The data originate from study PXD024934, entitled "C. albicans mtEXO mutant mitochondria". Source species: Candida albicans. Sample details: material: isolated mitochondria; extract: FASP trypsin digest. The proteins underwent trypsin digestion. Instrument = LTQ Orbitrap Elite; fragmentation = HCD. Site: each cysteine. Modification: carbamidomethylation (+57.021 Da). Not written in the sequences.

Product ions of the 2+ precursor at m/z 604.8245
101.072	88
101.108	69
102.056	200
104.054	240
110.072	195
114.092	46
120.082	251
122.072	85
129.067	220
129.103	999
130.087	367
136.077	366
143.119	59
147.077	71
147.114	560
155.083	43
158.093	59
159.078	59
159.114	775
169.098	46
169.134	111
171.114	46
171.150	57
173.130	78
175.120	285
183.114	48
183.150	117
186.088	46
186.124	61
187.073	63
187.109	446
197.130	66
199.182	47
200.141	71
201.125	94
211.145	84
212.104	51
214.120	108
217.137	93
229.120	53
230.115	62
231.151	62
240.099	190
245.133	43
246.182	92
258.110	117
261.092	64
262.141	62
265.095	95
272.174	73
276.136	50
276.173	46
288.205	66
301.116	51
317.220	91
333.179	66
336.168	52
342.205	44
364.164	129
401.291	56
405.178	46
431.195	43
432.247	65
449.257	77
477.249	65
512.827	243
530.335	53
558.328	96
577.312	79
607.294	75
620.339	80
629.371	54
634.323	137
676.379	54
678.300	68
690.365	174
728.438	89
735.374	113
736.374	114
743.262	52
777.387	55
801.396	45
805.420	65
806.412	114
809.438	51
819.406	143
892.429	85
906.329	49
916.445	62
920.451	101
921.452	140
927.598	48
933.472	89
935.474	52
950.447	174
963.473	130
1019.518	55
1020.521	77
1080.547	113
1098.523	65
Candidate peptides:
* KFQEMIDAVK 99%
PTMs: none
Formula: C54H89N13O16S
Precursor mass error: +6.1 ppm
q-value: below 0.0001
Protein's organism: Candida albicans
Precursor neutral mass: 1207.634 Da
Residues the ladder does not order: M5-I6
Assignments:
m/z 101.072: imm(Q)
m/z 101.108: a1
m/z 102.056: imm(E)
m/z 104.054: imm(M)
m/z 120.082: imm(F)
m/z 129.103: y1-18
m/z 130.087: y1-17
m/z 147.114: y1
m/z 246.182: y2
m/z 276.173: b2
m/z 317.220: y3
m/z 405.178: int. FQE
m/z 431.195: int. MIDA
m/z 432.247: y4
m/z 676.379: y6
m/z 777.387: b6
m/z 805.420: y7
m/z 892.429: b7
m/z 916.445: y8-17
m/z 933.472: y8
m/z 935.474: a8
m/z 963.473: b8
m/z 1080.547: y9
Likely interfering peptide: SVVNATGPFADK (2+, m/z 603.32): b2 187.109, y2 262.141, y3 333.179, y6 634.323, y7 735.374, y8 806.412, y9 920.451, y10 1019.518